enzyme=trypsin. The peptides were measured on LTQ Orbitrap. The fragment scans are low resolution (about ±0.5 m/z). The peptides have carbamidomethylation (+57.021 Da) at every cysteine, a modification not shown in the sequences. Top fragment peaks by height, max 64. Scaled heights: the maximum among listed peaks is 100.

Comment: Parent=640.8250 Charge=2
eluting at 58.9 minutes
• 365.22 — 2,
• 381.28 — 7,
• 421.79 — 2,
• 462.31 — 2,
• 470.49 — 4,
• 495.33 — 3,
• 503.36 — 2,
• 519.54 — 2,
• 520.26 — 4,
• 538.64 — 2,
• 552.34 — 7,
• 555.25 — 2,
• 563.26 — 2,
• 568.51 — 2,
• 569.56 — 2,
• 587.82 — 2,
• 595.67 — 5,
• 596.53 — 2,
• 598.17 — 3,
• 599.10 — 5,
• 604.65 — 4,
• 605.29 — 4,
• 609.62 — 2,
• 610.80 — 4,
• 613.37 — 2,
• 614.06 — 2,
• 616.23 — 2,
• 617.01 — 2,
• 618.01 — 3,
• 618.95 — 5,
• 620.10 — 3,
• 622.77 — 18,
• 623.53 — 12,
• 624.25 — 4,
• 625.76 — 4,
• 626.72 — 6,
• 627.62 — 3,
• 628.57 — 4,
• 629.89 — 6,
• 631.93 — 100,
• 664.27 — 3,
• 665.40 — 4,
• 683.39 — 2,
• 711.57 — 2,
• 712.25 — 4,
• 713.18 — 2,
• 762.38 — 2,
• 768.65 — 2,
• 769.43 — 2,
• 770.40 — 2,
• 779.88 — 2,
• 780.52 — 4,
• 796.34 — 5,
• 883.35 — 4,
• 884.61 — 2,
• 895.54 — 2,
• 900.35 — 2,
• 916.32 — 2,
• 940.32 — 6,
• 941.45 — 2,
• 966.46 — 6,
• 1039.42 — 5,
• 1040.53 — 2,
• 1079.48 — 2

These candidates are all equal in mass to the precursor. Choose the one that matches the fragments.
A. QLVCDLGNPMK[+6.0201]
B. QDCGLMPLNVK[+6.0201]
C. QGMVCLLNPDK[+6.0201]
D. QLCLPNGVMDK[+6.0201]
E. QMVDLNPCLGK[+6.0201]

A

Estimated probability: 0.99
Marked peaks: 381.28: y3, 495.33: y4, 552.34: y5, 665.40: y6, 780.52: y7, 940.32: y8, 1039.42: y9, 762.38: y7-H2O, 883.35: b8-NH3, 631.93: prec-H2O 2+, 941.45: y8 M+1, 1040.53: y9 M+1